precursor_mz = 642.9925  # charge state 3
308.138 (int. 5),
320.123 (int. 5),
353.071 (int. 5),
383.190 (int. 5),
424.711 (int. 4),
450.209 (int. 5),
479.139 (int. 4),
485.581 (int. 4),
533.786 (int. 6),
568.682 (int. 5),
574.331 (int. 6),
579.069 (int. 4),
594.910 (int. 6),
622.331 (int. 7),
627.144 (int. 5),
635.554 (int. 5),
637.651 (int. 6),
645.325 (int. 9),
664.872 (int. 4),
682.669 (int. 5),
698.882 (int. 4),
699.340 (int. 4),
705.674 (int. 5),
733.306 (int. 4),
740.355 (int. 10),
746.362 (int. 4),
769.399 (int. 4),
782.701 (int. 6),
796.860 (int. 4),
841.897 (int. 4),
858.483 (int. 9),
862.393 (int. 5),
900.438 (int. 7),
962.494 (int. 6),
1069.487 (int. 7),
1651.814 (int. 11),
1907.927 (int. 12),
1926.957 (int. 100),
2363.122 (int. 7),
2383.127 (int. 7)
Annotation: 533.786 y10 2+, 574.331 y5, 858.483 y8, 1069.487 b9, 1651.814 y15, 1926.957 precursor
Suggested sequence: KM[Oxidation]EGHYVHAGNILGTQR
How sure: 90%
Mods: oxidation on M2
Formula: C82H131N27O25S
Precursor mass error: +1.4 ppm
Bonds covered: 4 of 16
Protein match: Large ribosomal subunit protein bL27m (Mrpl27, Q99N92)
Neutral mass: 1925.956 Da

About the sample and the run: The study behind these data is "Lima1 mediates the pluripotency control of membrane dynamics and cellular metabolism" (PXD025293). Origin (species): Mus musculus. Sample details: treatment: proximity-dependent biotinylation of Lima1 interactors; extract: anti-biotin antibody enrichment of biotinylated peptides. Protease used: trypsin. Run on timsTOF Pro. Peaks come from MaxQuant's processed lists, in which most multiply charged fragments are given as 1+.